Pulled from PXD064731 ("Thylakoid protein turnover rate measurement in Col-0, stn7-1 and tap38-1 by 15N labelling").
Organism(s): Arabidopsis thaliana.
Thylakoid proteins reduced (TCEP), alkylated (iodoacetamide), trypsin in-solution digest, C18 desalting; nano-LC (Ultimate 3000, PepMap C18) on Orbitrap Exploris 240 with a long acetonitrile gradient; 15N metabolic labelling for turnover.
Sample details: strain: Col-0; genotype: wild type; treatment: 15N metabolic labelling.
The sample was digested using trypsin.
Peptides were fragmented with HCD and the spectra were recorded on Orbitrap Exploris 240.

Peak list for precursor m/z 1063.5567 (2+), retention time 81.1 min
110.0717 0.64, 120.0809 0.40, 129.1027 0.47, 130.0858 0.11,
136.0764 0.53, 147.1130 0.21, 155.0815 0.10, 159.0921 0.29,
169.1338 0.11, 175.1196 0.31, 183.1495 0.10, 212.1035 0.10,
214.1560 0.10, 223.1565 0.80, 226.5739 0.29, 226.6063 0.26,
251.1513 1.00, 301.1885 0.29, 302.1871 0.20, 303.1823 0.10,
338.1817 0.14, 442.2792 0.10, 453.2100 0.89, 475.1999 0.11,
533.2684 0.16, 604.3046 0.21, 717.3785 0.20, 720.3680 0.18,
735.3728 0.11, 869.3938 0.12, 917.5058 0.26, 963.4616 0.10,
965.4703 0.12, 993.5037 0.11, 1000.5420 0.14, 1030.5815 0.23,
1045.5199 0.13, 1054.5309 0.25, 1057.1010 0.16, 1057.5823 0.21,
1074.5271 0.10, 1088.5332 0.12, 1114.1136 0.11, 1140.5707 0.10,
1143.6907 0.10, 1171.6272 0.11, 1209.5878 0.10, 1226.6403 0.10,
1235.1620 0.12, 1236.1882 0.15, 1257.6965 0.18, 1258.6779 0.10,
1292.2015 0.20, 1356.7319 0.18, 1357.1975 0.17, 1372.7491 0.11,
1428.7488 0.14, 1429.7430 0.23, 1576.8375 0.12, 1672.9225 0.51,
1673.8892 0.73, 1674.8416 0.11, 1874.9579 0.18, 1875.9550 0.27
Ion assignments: y1 at 175.12, y5 at 533.27, y6 at 604.30, y7 at 717.38, y9 at 917.51, y10 at 1030.58, y11 at 1143.69, y12 at 1257.70, y13 at 1372.75, y14 at 1429.74, y15 at 1576.84, y16 at 1673.89, y18 at 1875.96, b2 at 251.15, b3 at 338.18, b4 at 453.21, b8 at 869.39, b11 at 1209.59, a2 at 223.16, parent-H2O^2 at 1054.53, immonium H at 110.07, immonium F at 120.08
Candidate sequences:
#1 HLSDPFGN[Deamidated]NLLTVIAGTAER: likely
#2 HLSDPFGNN[Deamidated]LLTVIAGTAER: unlikely
Positional isomers that this scan does not fully resolve.
Observed mass: 2125.099 Da